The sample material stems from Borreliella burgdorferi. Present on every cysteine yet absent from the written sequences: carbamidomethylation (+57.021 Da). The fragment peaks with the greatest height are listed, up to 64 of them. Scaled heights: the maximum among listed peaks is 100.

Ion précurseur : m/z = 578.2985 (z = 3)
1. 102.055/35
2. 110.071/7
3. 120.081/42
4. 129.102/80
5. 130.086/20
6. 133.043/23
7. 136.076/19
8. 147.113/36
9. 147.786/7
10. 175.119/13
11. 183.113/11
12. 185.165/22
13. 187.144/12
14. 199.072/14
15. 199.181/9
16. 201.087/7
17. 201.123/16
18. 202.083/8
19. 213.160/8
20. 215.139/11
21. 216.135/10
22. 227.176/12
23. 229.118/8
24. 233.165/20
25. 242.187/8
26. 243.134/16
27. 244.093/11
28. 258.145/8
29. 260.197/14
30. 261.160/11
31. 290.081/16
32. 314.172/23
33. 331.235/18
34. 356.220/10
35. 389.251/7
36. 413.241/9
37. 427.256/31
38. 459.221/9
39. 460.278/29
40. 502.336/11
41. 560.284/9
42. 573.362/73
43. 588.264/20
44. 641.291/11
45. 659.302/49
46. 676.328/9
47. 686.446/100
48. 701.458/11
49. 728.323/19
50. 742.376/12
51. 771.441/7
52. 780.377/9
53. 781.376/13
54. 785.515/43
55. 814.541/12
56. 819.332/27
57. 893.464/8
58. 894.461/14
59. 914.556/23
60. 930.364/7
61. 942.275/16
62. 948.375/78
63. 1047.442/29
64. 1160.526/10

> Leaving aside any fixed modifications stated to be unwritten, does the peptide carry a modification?
Modifications to report: none.

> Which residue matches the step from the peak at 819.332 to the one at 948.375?
Measured gap 129.043 versus residue mass 129.043: a match to glutamate (E).

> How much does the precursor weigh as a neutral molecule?
Evaluating 3 × (m/z − 1.00728) gives 1731.874 Da.

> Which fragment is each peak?
686.446 (y6), 129.102 (y1-H2O), 948.375 (b8), 573.362 (y5), 659.302 (b6), 785.515 (y7), 147.113 (y1), 102.055 (immonium E), 427.256 (int. IIEA), 1047.442 (b9), 460.278 (y4), 819.332 (b7), 133.043 (immonium C(cam)), 314.172 (int. IEA), 914.556 (y8), 185.165 (int. VI-CO), 130.086 (y1-NH3), 588.264 (b5), 331.235 (y3), 243.134 (int. IE), 201.123 (int. EV-CO), 290.081 (int. CE), 260.197 (y2), 227.176 (int. II), 244.093 (int. NE), 215.139 (int. IE-CO), 641.291 (b6-H2O), 216.135 (b2), 356.220 (int. IIE), 1160.526 (b10), 199.181 (int. II-CO), 459.221 (b4), 229.118 (int. EV), 213.160 (int. VI), 202.083 (int. SN), 242.187 (y2-H2O), 201.087 (int. EA), 930.364 (b8-H2O)

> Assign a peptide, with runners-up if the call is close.
KSNEEACEVIIEAIK
Chance of being right: 99%

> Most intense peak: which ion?
The peak at m/z 686.446 belongs to y6, i.e. the last 6 residues (IIEAIK), charge 1+.